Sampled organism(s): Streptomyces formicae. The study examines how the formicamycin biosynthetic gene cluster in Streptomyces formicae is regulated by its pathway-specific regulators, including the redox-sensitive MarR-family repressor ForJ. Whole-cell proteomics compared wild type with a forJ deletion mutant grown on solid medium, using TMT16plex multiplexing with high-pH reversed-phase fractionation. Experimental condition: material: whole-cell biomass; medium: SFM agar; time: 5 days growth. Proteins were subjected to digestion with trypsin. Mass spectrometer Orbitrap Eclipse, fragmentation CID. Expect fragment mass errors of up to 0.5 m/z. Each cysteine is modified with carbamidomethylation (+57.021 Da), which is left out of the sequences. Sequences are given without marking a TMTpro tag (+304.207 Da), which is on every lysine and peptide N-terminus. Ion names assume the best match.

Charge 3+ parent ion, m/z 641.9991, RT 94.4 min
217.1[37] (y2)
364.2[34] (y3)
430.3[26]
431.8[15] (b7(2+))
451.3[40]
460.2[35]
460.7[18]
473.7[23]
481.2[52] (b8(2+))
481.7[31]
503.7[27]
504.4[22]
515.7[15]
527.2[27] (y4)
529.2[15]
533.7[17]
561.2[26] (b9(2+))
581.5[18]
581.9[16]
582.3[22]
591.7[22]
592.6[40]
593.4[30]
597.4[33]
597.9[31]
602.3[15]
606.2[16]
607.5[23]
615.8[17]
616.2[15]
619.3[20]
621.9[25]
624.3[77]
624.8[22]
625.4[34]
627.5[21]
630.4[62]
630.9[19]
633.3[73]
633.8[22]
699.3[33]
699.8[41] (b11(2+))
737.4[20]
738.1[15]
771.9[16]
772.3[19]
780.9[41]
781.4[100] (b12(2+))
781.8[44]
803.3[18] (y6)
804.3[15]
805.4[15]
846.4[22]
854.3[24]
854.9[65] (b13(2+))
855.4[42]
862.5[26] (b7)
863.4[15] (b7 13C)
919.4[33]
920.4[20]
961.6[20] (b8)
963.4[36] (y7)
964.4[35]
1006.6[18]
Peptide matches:
1. VVSGTGGVCYLYFPT | 0.90
Modified residues: only the fixed ones
Elemental formula: C83[13C]7H135N17[15N]2O25S
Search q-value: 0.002
From protein: Peptidase C39-like domain-containing protein (KY5_1182c, A0A291Q361)
Residues: 419-433
Species: Streptomyces formicae
Neutral mass: 1922.975 Da
Termini: one end was not made by the enzyme
Residues the ladder does not order: V1-G7, Y10-L11, P14-T15